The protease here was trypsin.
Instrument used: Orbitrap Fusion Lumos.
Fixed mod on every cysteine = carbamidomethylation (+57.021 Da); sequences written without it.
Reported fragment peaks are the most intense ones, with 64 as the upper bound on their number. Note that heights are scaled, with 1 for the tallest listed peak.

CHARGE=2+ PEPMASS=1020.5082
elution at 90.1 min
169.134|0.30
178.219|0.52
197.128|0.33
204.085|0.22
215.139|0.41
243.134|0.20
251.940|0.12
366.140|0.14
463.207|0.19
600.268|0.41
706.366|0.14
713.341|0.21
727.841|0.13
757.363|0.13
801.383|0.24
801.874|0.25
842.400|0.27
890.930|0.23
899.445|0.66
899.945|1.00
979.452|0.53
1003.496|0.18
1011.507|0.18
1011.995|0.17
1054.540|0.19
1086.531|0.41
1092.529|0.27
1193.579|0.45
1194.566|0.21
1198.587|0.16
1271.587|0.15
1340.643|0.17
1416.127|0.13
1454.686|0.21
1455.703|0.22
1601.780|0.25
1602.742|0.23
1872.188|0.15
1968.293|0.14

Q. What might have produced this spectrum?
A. EIPVFNFTIHEIHCQR - firm

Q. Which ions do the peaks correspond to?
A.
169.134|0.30 [internal PV-CO]
178.219|0.52 [?]
197.128|0.33 [internal PV]
204.085|0.22 [?]
215.139|0.41 [a2]
243.134|0.20 [b2]
251.940|0.12 [?]
366.140|0.14 [?]
463.207|0.19 [y3]
600.268|0.41 [y4]
706.366|0.14 [?]
713.341|0.21 [y5]
727.841|0.13 [y11^2+]
757.363|0.13 [?]
801.383|0.24 [y12^2+]
801.874|0.25 [?]
842.400|0.27 [y6]
890.930|0.23 [y14-NH3^2+]
899.445|0.66 [y14^2+]
899.945|1.00 [y14^2+ isotope]
979.452|0.53 [y7]
1003.496|0.18 [?]
1011.507|0.18 [p-H2O^2+]
1011.995|0.17 [p-NH3^2+]
1054.540|0.19 [?]
1086.531|0.41 [?]
1092.529|0.27 [y8]
1193.579|0.45 [y9]
1194.566|0.21 [?]
1198.587|0.16 [?]
1271.587|0.15 [?]
1340.643|0.17 [y10]
1416.127|0.13 [?]
1454.686|0.21 [y11]
1455.703|0.22 [?]
1601.780|0.25 [y12]
1602.742|0.23 [?]
1872.188|0.15 [?]
1968.293|0.14 [?]